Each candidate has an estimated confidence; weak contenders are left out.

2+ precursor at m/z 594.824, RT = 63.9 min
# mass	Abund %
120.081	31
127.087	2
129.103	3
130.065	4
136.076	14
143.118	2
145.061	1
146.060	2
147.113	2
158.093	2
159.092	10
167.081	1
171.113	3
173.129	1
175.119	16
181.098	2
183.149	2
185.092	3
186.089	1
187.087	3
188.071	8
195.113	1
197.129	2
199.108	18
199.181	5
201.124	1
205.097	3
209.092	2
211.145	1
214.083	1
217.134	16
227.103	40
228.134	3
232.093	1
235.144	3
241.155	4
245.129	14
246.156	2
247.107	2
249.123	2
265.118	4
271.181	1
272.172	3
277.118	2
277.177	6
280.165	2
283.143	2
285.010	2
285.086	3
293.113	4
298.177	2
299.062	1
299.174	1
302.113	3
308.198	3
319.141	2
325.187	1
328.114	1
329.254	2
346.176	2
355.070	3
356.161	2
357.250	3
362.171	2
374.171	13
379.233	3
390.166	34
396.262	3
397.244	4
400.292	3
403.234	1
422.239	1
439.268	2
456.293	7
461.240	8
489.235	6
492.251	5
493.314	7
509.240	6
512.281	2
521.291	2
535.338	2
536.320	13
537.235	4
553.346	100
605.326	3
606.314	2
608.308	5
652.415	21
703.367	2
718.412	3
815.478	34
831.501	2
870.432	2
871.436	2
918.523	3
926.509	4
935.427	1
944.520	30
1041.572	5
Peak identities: 175.119: y1; 246.156: y2; 456.293: y4; 553.346: y5; 277.177: y5^2+; 652.415: y6; 815.478: y7; 944.520: y8; 1041.572: y9; 521.291: y9^2+; 245.129: b2; 374.171: b3; 537.235: b4; 158.093: y1-NH3; 439.268: y4-NH3; 536.320: y5-NH3; 926.509: y8-H2O; 512.281: y9-H2O^2+; 356.161: b3-H2O; 217.134: a2; 346.176: a3; 509.240: a4; 183.149: PI-CO internal; 195.113: PP internal; 197.129: VP internal; 199.108: PE-CO internal; 209.092: PE-H2O internal; 211.145: PI internal; 227.103: PE internal; 265.118: EY-CO internal; 293.113: EY internal; 308.198: PPI internal; 379.233: PPIA internal; 390.166: PEY internal; 489.235: PEYV internal; 120.081: F immonium; 136.076: Y immonium
Sequence: FPEYVPPIAR (very high, 99%)
Molecular formula: C58H85N13O14 | Monoisotopic mass: 1187.6339 Da | Intensity explained: 74% | Backbone bonds with an ion: 8 of 9 | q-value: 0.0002 | Species: Salpingoeca rosetta | Neutral mass: 1187.633 Da | Residues the ladder does not order: P7-I8

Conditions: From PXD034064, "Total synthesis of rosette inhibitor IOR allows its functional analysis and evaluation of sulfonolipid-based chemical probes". Enzymatic digestion was performed using trypsin.